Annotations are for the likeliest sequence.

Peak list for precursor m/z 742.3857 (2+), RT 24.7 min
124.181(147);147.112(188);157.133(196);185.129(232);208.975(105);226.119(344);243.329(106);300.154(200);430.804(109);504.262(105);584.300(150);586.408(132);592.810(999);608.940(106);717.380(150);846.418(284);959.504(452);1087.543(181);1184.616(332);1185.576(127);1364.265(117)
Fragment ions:
147.112: y1 +K
504.262: y4 +VEE
717.380: y6 +NV
846.418: y7 +E
959.504: y8 +L
1087.543: y9 +Q
1184.616: y10 +P
592.810: y10²⁺
185.129: b2 +AL
300.154: b3 +D
584.300: y10-NH3²⁺
157.133: a2
226.119: int PQ
Candidate sequences:
1. ALDPQLENVVEEK	99%
PTMs: none
Monoisotopic mass: 1482.7566 Da
Mass error: +0.2 ppm
Source protein: Ribulokinase (araB, A0A4P9C5G8)
Location: 222-234
Protein's organism: Eubacterium maltosivorans
Measured neutral mass: 1482.757 Da

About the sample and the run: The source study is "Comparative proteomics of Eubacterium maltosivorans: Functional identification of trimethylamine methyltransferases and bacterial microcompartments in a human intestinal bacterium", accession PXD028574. Taxonomy: Eubacterium maltosivorans. Experimental condition: material: cells; medium: basal medium with 2.5 g/L peptone and 2.5 g/L yeast extract; treatment: betaine; dose: 20 mM; time: late exponential phase. Digest: trypsin. Acquisition details: instrument Orbitrap Exploris 480, fragmentation HCD.